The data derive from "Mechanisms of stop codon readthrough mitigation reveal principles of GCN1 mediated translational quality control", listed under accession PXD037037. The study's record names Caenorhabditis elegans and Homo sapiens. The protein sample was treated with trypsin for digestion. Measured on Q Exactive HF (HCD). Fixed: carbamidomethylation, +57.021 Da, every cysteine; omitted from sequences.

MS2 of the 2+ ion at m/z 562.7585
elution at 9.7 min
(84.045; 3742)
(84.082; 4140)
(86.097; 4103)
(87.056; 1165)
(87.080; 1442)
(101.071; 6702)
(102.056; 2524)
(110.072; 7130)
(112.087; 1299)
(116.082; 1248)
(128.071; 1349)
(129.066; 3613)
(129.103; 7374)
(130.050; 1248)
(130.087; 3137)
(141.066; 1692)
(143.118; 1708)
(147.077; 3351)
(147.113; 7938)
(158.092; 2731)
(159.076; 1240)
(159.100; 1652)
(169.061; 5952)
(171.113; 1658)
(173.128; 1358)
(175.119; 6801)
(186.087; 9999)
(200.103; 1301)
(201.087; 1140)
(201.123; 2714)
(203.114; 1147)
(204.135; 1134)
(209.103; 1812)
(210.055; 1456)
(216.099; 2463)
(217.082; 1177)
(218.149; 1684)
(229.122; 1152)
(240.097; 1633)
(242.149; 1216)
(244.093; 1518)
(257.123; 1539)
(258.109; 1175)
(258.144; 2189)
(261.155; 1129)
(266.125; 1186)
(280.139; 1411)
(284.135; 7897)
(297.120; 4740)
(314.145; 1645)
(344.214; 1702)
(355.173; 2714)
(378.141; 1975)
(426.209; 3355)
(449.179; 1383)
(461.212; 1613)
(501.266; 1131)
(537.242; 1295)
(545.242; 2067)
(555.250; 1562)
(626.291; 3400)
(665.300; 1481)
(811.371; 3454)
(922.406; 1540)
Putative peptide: GQQGQAEAAHQ
ID confidence: 0.99
Elemental formula: C44H69N17O18; Calculated monoisotopic mass: 1123.5006 Da; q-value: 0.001; Protein: SXP/RAL-2 family protein Ani s 5-like cation-binding domain-containing protein (srlf-1, Q17698); Location: 85-95; Observed mass: 1123.502 Da; Specificity: one end was not made by the enzyme; Order not fixed by the main ion series: G1-Q2, G4-Q5
Peak labels:
(84.045; 3742) <imm E-H2O>
(84.082; 4140) <?>
(86.097; 4103) <?>
(87.056; 1165) <?>
(87.080; 1442) <?>
(101.071; 6702) <imm Q>
(102.056; 2524) <imm E>
(110.072; 7130) <imm H>
(112.087; 1299) <?>
(116.082; 1248) <?>
(128.071; 1349) <?>
(129.066; 3613) <y1-H2O>
(129.103; 7374) <?>
(130.050; 1248) <y1-NH3>
(130.087; 3137) <?>
(141.066; 1692) <?>
(143.118; 1708) <?>
(147.077; 3351) <y1>
(147.113; 7938) <?>
(158.092; 2731) <a2>
(159.076; 1240) <?>
(159.100; 1652) <?>
(169.061; 5952) <b2-NH3>
(171.113; 1658) <?>
(173.128; 1358) <?>
(175.119; 6801) <?>
(186.087; 9999) <b2>
(200.103; 1301) <?>
(201.087; 1140) <?>
(201.123; 2714) <?>
(203.114; 1147) <?>
(204.135; 1134) <?>
(209.103; 1812) <?>
(210.055; 1456) <?>
(216.099; 2463) <?>
(217.082; 1177) <?>
(218.149; 1684) <?>
(229.122; 1152) <?>
(240.097; 1633) <?>
(242.149; 1216) <?>
(244.093; 1518) <?>
(257.123; 1539) <internal-GQA>
(258.109; 1175) <?>
(258.144; 2189) <?>
(261.155; 1129) <?>
(266.125; 1186) <y2-H2O>
(280.139; 1411) <internal-AAH>
(284.135; 7897) <y2>
(297.120; 4740) <b3-NH3>
(314.145; 1645) <b3>
(344.214; 1702) <?>
(355.173; 2714) <y3>
(378.141; 1975) <?>
(426.209; 3355) <y4>
(449.179; 1383) <?>
(461.212; 1613) <y9-H2O++>
(501.266; 1131) <?>
(537.242; 1295) <y5-H2O>
(545.242; 2067) <?>
(555.250; 1562) <y5>
(626.291; 3400) <y6>
(665.300; 1481) <?>
(811.371; 3454) <y8>
(922.406; 1540) <y9-NH3>